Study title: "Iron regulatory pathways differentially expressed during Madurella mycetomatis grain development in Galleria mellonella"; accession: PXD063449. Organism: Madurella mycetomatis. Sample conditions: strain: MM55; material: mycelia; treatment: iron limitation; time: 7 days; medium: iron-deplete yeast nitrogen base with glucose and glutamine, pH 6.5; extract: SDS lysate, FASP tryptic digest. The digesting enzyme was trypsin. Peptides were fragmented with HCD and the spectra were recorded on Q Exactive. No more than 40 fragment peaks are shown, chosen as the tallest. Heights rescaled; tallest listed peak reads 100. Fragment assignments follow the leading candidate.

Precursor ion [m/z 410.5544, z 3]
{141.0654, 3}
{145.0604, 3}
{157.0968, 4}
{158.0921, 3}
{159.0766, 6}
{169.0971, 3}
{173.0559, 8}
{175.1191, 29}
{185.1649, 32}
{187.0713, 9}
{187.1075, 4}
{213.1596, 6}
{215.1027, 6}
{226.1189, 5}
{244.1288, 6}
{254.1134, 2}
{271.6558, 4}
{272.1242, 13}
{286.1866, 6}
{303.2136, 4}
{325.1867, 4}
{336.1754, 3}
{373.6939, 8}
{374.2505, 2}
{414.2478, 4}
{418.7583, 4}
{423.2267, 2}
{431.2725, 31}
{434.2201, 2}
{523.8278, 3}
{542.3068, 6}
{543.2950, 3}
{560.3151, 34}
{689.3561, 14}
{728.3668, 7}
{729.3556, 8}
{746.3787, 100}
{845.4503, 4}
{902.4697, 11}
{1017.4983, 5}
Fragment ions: {"175.12": "y1", "303.21": "y2", "374.25": "y3", "431.27": "y4", "560.32": "y5", "689.36": "y6", "746.38": "y7", "373.69": "y7^2", "845.45": "y8", "423.23": "y8^2", "902.47": "y9", "1017.50": "y10", "213.16": "b2", "158.09": "y1-NH3", "286.19": "y2-NH3", "414.25": "y4-NH3", "542.31": "y5-H2O", "271.66": "y5-H2O^2", "336.18": "y6-H2O^2", "728.37": "y7-H2O", "729.36": "y7-NH3", "185.16": "a2", "145.06": "internal-DG-CO", "157.10": "internal-GV", "159.08": "internal-GE-CO", "173.06": "internal-DG", "187.07": "internal-GE", "187.11": "internal-VD-CO", "215.10": "internal-VD", "272.12": "internal-VDG"}
Proposed sequence: IVDGVGEEGAKR [99%]
Mods: none; Backbone bonds with an ion: 10 of 11; Taxon: Madurella mycetomatis; Order not shown by the fragments: I1-V2